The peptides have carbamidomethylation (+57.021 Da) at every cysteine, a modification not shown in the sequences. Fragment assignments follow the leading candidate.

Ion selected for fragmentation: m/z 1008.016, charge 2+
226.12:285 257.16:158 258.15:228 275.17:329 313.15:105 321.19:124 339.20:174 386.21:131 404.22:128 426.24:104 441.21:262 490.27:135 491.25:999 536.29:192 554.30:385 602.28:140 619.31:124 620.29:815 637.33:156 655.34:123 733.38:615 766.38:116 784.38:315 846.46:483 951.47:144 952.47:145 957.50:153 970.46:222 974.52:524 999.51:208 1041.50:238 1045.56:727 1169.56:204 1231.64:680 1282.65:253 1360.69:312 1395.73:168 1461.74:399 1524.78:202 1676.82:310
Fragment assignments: 275.17 (y2 +QK); 404.22 (y3 +Q[Deamidated]); 491.25 (y4 +S); 620.29 (y5 +E); 733.38 (y6 +L); 846.46 (y7 +L); 974.52 (y8 +Q); 1045.56 (y9 +A); 1231.64 (y10 +W); 1360.69 (y11 +E); 1461.74 (y12 +T); 1676.82 (y14 +SQ); 951.47 (y16^2+ +PQ); 339.20 (b3 +LPQ); 426.24 (b4 +S); 554.30 (b5 +Q); 655.34 (b6 +T); 784.38 (b7 +E); 970.46 (b8 +W); 1041.50 (b9 +A); 1169.56 (b10 +Q); 1282.65 (b11 +L); 1395.73 (b12 +L); 1524.78 (b13 +E); 257.16 (y2-18); 258.15 (y2-17); 386.21 (y3-18); 602.28 (y5-18); 957.50 (y8-17); 321.19 (b3-18); 536.29 (b5-18); 637.33 (b6-18); 766.38 (b7-18); 952.47 (b8-18); 999.51 (precursor-17^2+); 226.12 (int(PQ)); 313.15 (int(PQS)); 441.21 (int(PQSQ))
Match: LPQSQTEWAQLLESQ[Deamidated]QK, almost certain, 99%
Modified residues: deamidation on Q15
Molecular formula: C88H139N23O31
Calculated monoisotopic mass: 2014.0007 Da
Matched intensity: 98%
Bonds covered: 14 of 16
Residues the ladder does not order: P2-Q3, Q16-K17

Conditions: Taxonomy: Homo sapiens. Proteolysis: trypsin. Peptide fragmentation: HCD.